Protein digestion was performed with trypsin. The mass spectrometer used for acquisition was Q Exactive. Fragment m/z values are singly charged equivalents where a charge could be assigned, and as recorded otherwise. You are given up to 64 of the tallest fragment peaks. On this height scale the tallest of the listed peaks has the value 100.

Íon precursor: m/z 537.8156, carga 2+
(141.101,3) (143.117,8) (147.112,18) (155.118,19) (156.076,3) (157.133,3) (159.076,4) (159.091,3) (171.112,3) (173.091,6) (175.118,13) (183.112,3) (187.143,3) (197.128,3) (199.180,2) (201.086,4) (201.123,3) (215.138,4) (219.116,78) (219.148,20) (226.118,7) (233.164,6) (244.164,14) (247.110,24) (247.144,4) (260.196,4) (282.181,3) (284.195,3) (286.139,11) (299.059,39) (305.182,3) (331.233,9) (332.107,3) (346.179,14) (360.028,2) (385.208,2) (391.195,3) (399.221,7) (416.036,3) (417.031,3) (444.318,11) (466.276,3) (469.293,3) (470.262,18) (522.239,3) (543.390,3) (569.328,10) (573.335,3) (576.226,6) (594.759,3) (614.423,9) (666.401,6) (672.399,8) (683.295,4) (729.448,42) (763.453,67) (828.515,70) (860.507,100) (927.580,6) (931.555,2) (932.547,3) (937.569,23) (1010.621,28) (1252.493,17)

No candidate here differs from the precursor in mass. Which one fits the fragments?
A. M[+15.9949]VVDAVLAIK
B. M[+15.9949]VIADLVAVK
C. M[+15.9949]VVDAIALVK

M[+15.9949]VVDAVLAIK, option A.

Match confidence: very high, 99%
Identified fragments: 147.112 is y1, 183.112 is b2-CH4SO, 219.116 is a2, 247.110 is b2, 260.196 is y2, 282.181 is b3-CH4SO, 284.195 is internal-AVL, 286.139 is internal-VDA, 331.233 is y3, 346.179 is b3, 385.208 is internal-VVDA, 399.221 is internal-DAVL, 444.318 is y4, 543.390 is y5, 614.423 is y6, 729.448 is y7, 828.515 is y8, 927.580 is y9